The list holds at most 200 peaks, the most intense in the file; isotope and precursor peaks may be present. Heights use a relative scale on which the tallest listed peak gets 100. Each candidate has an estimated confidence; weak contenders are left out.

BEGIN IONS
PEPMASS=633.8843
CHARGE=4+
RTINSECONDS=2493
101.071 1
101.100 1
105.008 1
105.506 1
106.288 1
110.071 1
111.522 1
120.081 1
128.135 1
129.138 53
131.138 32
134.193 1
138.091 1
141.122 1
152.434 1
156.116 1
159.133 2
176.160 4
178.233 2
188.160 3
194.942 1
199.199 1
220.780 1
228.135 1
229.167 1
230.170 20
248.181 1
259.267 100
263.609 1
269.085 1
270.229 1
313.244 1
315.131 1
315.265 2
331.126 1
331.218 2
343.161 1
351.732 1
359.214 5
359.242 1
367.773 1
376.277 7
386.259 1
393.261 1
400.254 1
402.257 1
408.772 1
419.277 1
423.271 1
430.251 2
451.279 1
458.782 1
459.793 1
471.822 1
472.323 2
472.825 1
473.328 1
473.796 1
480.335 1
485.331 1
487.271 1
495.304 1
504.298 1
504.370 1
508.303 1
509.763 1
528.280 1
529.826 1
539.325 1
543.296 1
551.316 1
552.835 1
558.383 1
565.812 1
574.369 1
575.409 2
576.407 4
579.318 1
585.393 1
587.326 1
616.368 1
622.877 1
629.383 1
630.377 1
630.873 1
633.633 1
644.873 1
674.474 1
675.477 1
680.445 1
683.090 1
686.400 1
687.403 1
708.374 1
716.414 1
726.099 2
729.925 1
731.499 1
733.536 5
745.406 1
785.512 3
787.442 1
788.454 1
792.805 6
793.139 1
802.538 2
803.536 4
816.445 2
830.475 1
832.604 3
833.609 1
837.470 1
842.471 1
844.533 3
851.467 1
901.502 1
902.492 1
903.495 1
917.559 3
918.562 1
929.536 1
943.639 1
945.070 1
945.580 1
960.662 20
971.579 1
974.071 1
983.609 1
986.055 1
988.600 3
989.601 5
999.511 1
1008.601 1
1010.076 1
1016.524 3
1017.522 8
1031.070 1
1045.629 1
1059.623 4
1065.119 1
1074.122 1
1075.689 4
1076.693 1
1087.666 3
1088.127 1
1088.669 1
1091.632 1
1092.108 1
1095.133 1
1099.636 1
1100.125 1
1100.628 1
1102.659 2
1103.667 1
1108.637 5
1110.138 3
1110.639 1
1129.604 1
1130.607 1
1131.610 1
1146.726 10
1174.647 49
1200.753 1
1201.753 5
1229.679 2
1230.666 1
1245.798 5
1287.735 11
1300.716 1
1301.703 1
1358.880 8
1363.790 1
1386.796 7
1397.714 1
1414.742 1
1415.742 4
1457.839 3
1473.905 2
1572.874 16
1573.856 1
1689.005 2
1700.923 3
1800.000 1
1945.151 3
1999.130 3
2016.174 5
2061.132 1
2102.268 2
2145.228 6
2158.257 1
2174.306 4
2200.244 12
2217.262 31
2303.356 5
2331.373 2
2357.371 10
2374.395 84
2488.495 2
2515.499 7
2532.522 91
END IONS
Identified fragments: 101.071 -> imm. Q | 128.135 -> reporter | 129.138 -> reporter | 131.138 -> reporter | 230.170 -> intact tag | 315.131 -> int(ADQ) | 331.126 -> int(TND) | 331.218 -> a1 | 343.161 -> int(NDL) | 359.214 -> b1 | 376.277 -> y1 | 402.257 -> a2 | 430.251 -> b2 | 472.323 -> y4-17^2+ | 472.825 -> y4-17^2+ isotope | 473.328 -> y4-17^2+ 2nd isotope | 487.271 -> b3 | 579.318 -> b7-17^2+ | 585.393 -> int(QVK[TMT6plex]) | 629.383 -> parent-18^4+ | 630.377 -> int(GK[TMT6plex]TN) | 733.536 -> y2 | 832.604 -> y3 | 833.609 -> y3 isotope | 844.533 -> b4 | 943.639 -> y4-17 | 945.580 -> b5 | 960.662 -> y4 | 1059.623 -> b6 | 1075.689 -> y5 | 1076.693 -> y5 isotope | 1087.666 -> y14^2+ | 1146.726 -> y6 | 1174.647 -> b7 | 1245.798 -> y7 | 1287.735 -> b8 | 1358.880 -> y8 | 1386.796 -> b9 | 1457.839 -> b10 | 1473.905 -> y9 | 1572.874 -> b11 | 1689.005 -> y11 | 1700.923 -> b12 | 1800.000 -> b13 | 2174.306 -> y14 | 2532.522 -> parent
Ranked matches:
1) [TMT6plex]-EAGK[TMT6plex]TNDLVADQVK[TMT6plex]K[TMT6plex] (99%)
Modifications: a TMT 6/10/11-plex tag on the N-terminus, a TMT 6/10/11-plex tag on K4, a TMT 6/10/11-plex tag on K14 and a TMT 6/10/11-plex tag on K15; Elemental formula: C100[13C]16H198N24[15N]4O33; Monoisotopic mass: 2531.5094 Da; Error: -0.5 ppm; Intensity explained: 48%; Cleavages seen: 14 of 14; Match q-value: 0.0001; Protein match: Triosephosphate isomerase (tpiA, P27876); Position in protein: 135-149; Order taken from the database: none

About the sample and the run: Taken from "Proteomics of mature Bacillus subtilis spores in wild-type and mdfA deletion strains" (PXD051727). The sample is from Bacillus subtilis PY79. The sample: strain: PY79; material: mature spores; extract: high pH reversed-phase peptide fraction; fraction: 4. Peptides were generated by digestion with trypsin. Acquisition instrument: Orbitrap Fusion.